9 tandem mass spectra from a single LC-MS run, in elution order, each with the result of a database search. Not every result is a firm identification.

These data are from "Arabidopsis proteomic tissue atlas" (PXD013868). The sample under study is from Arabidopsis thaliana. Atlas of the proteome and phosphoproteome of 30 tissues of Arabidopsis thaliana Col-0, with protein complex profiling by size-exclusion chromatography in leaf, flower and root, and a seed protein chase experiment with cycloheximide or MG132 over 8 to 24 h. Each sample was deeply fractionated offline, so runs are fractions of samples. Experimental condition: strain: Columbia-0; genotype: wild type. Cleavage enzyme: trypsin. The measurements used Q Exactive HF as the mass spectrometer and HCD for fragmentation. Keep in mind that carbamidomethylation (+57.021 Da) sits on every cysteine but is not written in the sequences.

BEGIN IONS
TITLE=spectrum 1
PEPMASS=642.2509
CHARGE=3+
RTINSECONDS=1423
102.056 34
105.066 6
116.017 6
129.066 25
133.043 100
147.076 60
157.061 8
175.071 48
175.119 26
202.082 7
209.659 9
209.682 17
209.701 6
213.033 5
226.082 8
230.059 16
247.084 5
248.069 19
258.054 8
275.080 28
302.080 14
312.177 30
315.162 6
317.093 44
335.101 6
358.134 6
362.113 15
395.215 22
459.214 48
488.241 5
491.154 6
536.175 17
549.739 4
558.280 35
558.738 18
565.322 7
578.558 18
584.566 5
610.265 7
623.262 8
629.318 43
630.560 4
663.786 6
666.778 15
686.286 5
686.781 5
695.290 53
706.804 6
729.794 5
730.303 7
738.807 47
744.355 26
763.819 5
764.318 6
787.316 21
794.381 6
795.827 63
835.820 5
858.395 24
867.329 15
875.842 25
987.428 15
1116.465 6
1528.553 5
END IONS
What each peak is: y1+ +R at 175.119, y2+ +H at 312.177, y3+ +M(ox) at 459.214, y4+ +V at 558.280, y5+ +A at 629.318, y5++ at 315.162, y6+ +D at 744.355, y7+ +N at 858.395, y8+ +E at 987.428, y9+ +E at 1116.465, y9++ at 558.738, y10++ +E at 623.262, y11++ +S at 666.778, y12++ +G at 695.290, y13++ +S at 738.807, y14++ +N at 795.827, y15++ +C at 875.842, b2+ +SS at 175.071, b3+ +C at 335.101, b5+ +NS at 536.175, y3-CH4SO+ at 395.215, y5-CH4SO+ at 565.322, y9-H2O++ at 549.739, y12-H2O++ at 686.286, y12-NH3++ at 686.781, y13-CH4SO++ at 706.804, y13-H2O++ at 729.794, y14-NH3++ at 787.316, y15-NH3++ at 867.329, b2-H2O+ at 157.061, b3-H2O+ at 317.093, a2+ at 147.076, NS internal at 202.082, SC-H2O internal at 230.059, CN-CO internal at 247.084, SC internal at 248.069, CN internal at 275.080, SCN internal at 362.113, imm E at 102.056, imm C(cam) at 133.043
Top hit: SSCNSGSEEENDAVM(ox)HR
Probability correct: 99%
Close rivals: none
Precursor mass error: -0.8 ppm | Cleavages seen: 15 of 16 | Measured neutral mass: 1923.731 Da | Order not fixed by the main ion series: none

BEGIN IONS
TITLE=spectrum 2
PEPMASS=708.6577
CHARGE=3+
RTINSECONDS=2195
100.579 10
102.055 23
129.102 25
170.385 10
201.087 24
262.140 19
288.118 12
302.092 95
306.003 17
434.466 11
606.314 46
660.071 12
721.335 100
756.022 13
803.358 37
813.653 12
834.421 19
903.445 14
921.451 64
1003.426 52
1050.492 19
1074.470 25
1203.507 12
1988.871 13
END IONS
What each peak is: y2+ +DK at 262.140, y6+ at 606.314, y7+ +D at 721.335, y8+ +I at 834.421, y9+ +S at 921.451, y10+ +E at 1050.492, b8+ at 803.358, b10+ +AE at 1003.426, b11+ +A at 1074.470, b12+ +E at 1203.507, y1-H2O+ at 129.102, y9-H2O+ at 903.445, EA internal at 201.087, EAS internal at 288.118, imm E at 102.055
Top hit: KEASGSQDAEAESIDGSTVDK
Probability correct: 90%
Close rivals: none
Precursor mass error: +0.5 ppm | Cleavages seen: 8 of 20 | Measured neutral mass: 2122.951 Da | Order not fixed by the main ion series: K1-D8, A9-E10, G16-V19, D20-K21

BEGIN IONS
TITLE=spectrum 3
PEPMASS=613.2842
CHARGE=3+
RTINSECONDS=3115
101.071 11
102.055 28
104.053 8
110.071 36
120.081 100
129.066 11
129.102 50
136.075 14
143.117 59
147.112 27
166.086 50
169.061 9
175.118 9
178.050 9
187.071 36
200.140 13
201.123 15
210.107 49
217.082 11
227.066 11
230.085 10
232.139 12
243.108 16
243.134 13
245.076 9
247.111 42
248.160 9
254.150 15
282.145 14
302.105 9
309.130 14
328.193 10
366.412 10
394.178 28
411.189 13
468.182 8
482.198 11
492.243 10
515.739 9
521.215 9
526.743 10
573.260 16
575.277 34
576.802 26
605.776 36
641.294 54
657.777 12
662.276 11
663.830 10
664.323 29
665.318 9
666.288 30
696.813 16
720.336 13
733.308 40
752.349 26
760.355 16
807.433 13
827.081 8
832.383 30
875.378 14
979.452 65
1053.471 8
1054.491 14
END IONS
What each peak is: y1+ +R at 175.118, y4+ +EST at 492.243, y6+ +IM(ox) at 752.349, y8++ +YH at 526.743, y10++ +SA at 605.776, y11++ +A at 641.294, b2+ +EG at 187.071, y5-CH4SO+ at 575.277, y12-NH3++ at 696.813, b2-H2O+ at 169.061, b3-H2O+ at 282.145, b4-H2O+ at 411.189, a1+ at 102.055, imm Q at 101.071, imm M at 104.053, imm H at 110.071, imm Y at 136.075
Top hit: EGLEQASAYHIM(ox)ESTR
Probability correct: 90%
Close rivals: none
Precursor mass error: -0.2 ppm | Cleavages seen: 7 of 15 | Measured neutral mass: 1836.831 Da | Order not fixed by the main ion series: E1-G2, L3-Q5, S7-A8, Y9-H10, I11-M12, E13-T15

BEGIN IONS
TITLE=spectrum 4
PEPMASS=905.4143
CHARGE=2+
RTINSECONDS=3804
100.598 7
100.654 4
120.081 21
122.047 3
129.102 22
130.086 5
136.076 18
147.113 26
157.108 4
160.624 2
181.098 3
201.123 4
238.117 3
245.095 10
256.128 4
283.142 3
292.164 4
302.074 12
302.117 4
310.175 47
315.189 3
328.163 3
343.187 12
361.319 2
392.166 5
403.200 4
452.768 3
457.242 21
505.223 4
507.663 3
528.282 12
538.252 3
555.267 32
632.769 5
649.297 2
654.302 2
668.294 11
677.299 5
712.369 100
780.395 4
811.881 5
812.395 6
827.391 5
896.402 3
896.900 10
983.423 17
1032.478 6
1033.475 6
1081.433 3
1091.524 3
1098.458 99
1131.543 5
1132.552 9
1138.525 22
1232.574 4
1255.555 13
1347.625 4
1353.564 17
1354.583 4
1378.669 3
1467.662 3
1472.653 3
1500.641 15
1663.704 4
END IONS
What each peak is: y1+ +K at 147.113, y2+ +Y at 310.175, y3+ +F at 457.242, y4+ +A at 528.282, y6+ +PS at 712.369, y7+ +D at 827.391, y11+ at 1255.555, y13+ +PD at 1467.662, b2+ +RW at 343.187, b4+ +PD at 555.267, b8+ at 983.423, b9+ +D at 1098.458, b12+ +PSA at 1353.564, b12++ at 677.299, b13+ +F at 1500.641, b14+ +Y at 1663.704, y1-H2O+ at 129.102, y1-NH3+ at 130.086, y2-H2O+ at 292.164, b9-NH3+ at 1081.433, b11-H2O++ at 632.769, b12-H2O++ at 668.294, a2+ at 315.189, a13+ at 1472.653, prec-H2O++ at 896.402, prec-NH3++ at 896.900, PSA-H2O internal at 238.117, PSA internal at 256.128, PSAF internal at 403.200, imm F at 120.081, imm Y at 136.076
Top hit: RWPDAQNDDPSAFYK
Probability correct: 99%
Close rivals: none
Precursor mass error: +1.2 ppm | Cleavages seen: 8 of 14 | Measured neutral mass: 1808.814 Da | Order not fixed by the main ion series: R1-W2, P3-D4, A5-D8, P10-S11

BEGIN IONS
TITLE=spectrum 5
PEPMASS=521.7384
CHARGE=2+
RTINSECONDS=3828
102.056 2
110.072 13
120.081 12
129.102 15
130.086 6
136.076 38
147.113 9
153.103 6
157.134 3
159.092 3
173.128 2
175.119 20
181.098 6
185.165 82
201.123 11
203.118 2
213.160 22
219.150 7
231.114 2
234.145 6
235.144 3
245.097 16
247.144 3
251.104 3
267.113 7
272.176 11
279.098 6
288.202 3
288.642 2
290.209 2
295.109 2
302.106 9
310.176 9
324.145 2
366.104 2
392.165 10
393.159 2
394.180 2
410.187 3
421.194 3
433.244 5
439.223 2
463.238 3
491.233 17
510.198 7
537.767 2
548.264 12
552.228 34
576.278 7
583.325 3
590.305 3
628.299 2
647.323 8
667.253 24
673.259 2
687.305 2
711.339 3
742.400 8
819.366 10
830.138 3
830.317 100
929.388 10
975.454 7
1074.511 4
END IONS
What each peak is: y1+ +R at 175.119, y4+ +MMD at 552.228, y5+ +D at 667.253, y6+ +Y at 830.317, y7+ +V at 929.388, b2+ +LV at 213.160, a2+ at 185.165, YD-CO internal at 251.104, YD internal at 279.098, imm Y at 136.076
Top hit: LVYDMMDR
Probability correct: 99%
Close rivals: none
Precursor mass error: -0.1 ppm | Cleavages seen: 5 of 7 | Measured neutral mass: 1041.462 Da | Order not fixed by the main ion series: M5-D7

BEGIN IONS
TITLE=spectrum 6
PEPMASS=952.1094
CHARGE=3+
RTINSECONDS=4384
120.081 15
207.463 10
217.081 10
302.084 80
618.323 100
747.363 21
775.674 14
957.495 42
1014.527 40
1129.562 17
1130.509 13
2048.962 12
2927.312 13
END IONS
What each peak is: y6+ at 618.323, y7+ +E at 747.363, y9+ +PL at 957.495, y10+ +G at 1014.527, y11+ +D at 1129.562, b2+ +SE at 217.081, imm F at 120.081
Top hit: SEFEELEAKPTM(ox)AVM(ox)DGPLEPSSTAR
Probability correct: 60%
Close rivals: none
Measured neutral mass: 2853.306 Da

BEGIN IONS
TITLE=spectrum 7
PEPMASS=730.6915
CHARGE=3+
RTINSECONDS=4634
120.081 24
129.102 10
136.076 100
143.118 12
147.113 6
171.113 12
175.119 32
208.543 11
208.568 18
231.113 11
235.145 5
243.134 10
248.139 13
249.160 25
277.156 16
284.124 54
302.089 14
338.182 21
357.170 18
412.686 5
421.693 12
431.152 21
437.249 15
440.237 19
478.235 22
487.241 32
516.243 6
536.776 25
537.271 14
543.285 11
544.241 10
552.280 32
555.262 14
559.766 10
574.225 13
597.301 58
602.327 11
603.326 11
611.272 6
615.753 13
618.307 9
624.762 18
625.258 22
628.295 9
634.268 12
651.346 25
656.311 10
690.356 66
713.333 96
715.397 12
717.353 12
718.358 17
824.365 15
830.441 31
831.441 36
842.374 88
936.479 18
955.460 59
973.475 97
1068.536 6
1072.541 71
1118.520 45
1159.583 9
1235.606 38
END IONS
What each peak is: y1+ +R at 175.119, y3+ +QH at 440.237, y4+ +D at 555.262, y5+ +T at 656.311, y6+ +G at 713.333, y6++ at 357.170, y7+ +E at 842.374, y7++ at 421.693, y8+ +L at 955.460, y8++ at 478.235, y9+ +Y at 1118.520, y9++ at 559.766, b5+ at 543.285, b6+ +F at 690.356, b9+ +PAD at 973.475, b9++ at 487.241, b10+ +V at 1072.541, b10++ at 536.776, b11+ +Y at 1235.606, b11++ at 618.307, y7-H2O+ at 824.365, y7-H2O++ at 412.686, GL-CO internal at 143.118, GL internal at 171.113, LE internal at 243.134, YL-CO internal at 249.160, YL internal at 277.156, PAD internal at 284.124, imm F at 120.081, imm Y at 136.076
Top hit: REGLSFPADVYLEGTDQHR
Probability correct: 99%
Close rivals: none
Precursor mass error: +1.2 ppm | Cleavages seen: 11 of 18 | Measured neutral mass: 2189.053 Da | Order not fixed by the main ion series: R1-S5, P7-D9, Q17-H18

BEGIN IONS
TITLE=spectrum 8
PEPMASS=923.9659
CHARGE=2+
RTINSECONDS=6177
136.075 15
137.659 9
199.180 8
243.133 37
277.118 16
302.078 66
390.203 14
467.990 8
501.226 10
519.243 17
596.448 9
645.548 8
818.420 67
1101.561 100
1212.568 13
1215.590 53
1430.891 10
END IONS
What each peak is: y8+ at 818.420, y10+ +PW at 1101.561, y11+ +N at 1215.590, b2+ +LE at 243.133, b3+ +F at 390.203, b4+ +E at 519.243, b4-H2O+ at 501.226, EF internal at 277.118
Top hit: LEFEINPWPSISESAK
Probability correct: 90%
Close rivals: none
Precursor mass error: +1.3 ppm | Cleavages seen: 6 of 15 | Measured neutral mass: 1845.917 Da | Order not fixed by the main ion series: L1-E2, P7-W8, P9-K16

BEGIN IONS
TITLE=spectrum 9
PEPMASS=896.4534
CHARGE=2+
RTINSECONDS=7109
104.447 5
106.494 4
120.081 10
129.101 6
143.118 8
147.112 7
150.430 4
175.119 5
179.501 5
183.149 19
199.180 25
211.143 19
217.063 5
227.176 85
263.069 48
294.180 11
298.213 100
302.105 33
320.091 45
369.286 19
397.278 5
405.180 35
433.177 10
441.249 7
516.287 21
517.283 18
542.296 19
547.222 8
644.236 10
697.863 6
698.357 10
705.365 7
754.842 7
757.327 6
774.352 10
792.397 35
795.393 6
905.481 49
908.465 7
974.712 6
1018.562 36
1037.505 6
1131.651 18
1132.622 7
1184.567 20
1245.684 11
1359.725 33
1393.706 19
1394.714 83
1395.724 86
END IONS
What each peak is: y1+ +K at 147.112, y2+ +F at 294.180, y3+ +F at 441.249, y4+ +T at 542.296, y5+ +Y at 705.365, y6+ +S at 792.397, y7+ +L at 905.481, y8+ +I at 1018.562, y9+ +L at 1131.651, y10+ +N at 1245.684, y11+ +N at 1359.725, b2+ +M(ox)D at 263.069, b3+ +G at 320.091, b4+ +I at 433.177, b5+ +N at 547.222, b7+ +NL at 774.352, y1-H2O+ at 129.101, b6-NH3+ at 644.236, b7-NH3+ at 757.327, a4+ at 405.180, imm F at 120.081
Top hit: M(ox)DGINNLILSYTFFK
Probability correct: 99%
Close rivals: none
Precursor mass error: +0.5 ppm | Cleavages seen: 13 of 14 | Measured neutral mass: 1790.892 Da | Order not fixed by the main ion series: M1-D2
Another precursor seems to contribute: LLAVPLFELYDNVQR, 2+, precursor 895.50. Ions: y1+ at 175.119, b2+ at 227.176, b3+ at 298.213, b4+ at 397.278, y4+ at 516.287, y11+ at 1393.706